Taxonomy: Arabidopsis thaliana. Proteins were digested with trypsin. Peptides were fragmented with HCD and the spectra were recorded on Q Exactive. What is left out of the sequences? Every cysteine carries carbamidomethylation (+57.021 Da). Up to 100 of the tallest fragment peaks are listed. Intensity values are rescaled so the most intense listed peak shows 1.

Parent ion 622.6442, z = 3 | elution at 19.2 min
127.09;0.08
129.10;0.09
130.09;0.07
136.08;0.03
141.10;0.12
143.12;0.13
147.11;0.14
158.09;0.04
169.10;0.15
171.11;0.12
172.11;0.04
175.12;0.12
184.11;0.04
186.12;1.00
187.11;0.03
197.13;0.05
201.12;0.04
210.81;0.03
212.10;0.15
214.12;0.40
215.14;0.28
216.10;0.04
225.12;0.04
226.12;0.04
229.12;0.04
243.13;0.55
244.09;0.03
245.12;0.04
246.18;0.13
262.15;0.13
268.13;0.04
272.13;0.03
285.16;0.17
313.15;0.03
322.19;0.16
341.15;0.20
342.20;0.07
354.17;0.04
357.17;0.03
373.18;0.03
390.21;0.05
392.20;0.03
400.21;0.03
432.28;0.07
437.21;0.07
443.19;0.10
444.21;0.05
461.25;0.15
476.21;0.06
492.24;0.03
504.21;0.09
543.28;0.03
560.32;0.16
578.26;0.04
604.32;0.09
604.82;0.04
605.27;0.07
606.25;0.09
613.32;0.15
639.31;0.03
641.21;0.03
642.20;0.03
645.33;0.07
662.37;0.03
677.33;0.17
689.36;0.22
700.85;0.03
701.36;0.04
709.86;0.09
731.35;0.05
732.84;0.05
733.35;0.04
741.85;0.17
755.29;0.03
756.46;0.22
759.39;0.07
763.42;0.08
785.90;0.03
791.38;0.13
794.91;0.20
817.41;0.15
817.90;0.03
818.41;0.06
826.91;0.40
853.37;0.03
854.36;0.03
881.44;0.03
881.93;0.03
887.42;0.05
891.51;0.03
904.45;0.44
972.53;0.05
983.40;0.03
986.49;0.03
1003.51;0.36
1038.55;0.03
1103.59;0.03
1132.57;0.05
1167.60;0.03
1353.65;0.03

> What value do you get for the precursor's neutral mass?
(m/z − 1.00728) × 3 = 1864.911 Da.

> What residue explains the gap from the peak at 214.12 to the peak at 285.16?
The gap equals 71.04 and corresponds to alanine (A), which has a residue mass of 71.04.

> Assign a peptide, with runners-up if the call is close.
NVAVEGEEM[Oxidation]KTTESVVK (firm, 99%)

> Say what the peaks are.
m/z 129.10: y1-H2O
m/z 130.09: y1-NH3
m/z 147.11: y1
m/z 186.12: a2
m/z 214.12: b2
m/z 246.18: y2
m/z 268.13: b3-NH3
m/z 285.16: b3
m/z 357.17: int(AVEG)
m/z 432.28: y4
m/z 645.33: y12-CH4SO++
m/z 662.37: y6
m/z 677.33: y12++
m/z 709.86: y13-CH4SO++
m/z 732.84: y13-H2O++
m/z 741.85: y13++
m/z 759.39: y14-CH4SO++
m/z 763.42: y7
m/z 791.38: y14++
m/z 794.91: y15-CH4SO++
m/z 817.90: y15-H2O++
m/z 826.91: y15++
m/z 891.51: y8
m/z 1038.55: y9
m/z 1103.59: y10-CH4SO
m/z 1167.60: y10
m/z 1353.65: y12
Likely also present: IEVSQEVANTR, 2+, precursor 623.33. Ions: y1 175.12, b2 243.13, b3 342.20, y3 390.21, y4 461.25, y5 560.32, y6 689.36, y7 817.41, y8 904.45, y9 1003.51